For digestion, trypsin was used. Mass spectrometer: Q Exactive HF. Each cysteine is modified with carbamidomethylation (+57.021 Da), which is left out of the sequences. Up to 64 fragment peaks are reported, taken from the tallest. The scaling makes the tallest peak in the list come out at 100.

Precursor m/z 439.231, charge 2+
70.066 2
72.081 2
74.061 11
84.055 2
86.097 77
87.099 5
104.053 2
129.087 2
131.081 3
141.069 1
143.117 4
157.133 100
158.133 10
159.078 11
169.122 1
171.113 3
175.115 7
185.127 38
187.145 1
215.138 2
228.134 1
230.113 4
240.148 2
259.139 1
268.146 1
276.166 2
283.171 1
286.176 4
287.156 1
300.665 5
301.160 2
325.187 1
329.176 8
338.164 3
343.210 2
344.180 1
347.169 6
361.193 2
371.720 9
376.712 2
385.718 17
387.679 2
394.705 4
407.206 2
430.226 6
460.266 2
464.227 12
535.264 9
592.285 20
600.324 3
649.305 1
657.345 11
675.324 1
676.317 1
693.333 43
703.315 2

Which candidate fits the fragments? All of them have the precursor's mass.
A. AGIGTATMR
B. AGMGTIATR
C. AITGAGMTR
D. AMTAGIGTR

The peptide is AITGAGMTR (C). Matching the b and y ions to the spectrum gives 1 for A, 1 for B, 9 for C and 1 for D.

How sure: near certain, 99%
Fragment annotation:
74.061  imm T
86.097  imm L/I
87.099  imm L/I M+1
104.053  imm M
157.133  a_2
185.127  b_2
187.145  IT-CO internal
215.138  IT internal
230.113  TGA internal
259.139  y_2-NH3
276.166  y_2
286.176  b_3
325.187  b_4-H2O
338.164  y_7-H2O++
347.169  y_7++
394.705  y_8-H2O++
407.206  y_3
430.226  p-H2O++
464.227  y_4
535.264  y_5
592.285  y_6
675.324  y_7-H2O
693.333  y_7